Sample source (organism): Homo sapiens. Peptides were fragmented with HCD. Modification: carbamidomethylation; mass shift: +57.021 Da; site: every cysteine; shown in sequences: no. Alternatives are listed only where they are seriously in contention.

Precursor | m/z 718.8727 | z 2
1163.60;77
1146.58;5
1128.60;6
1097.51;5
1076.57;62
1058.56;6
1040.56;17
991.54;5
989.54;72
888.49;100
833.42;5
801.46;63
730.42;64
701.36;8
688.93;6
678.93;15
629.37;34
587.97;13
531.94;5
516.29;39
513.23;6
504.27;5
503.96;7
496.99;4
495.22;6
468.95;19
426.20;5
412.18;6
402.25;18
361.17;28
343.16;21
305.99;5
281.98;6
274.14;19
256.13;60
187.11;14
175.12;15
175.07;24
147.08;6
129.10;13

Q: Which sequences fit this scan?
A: SSVSSTSATINGGLR
Conf.: 0.99

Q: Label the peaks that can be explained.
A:
  175.12 y1 +R
  402.25 y4 +GGL
  516.29 y5 +N
  629.37 y6 +I
  730.42 y7 +T
  801.46 y8 +A
  888.49 y9 +S
  989.54 y10 +T
  1076.57 y11 +S
  1163.60 y12 +S
  175.07 b2 +SS
  274.14 b3 +V
  361.17 b4 +S
  1058.56 y11-H2O
  1146.58 y12-NH3
  256.13 b3-H2O
  343.16 b4-H2O
  147.08 a2
  187.11 int SV

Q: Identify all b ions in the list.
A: b2, b3 and b4.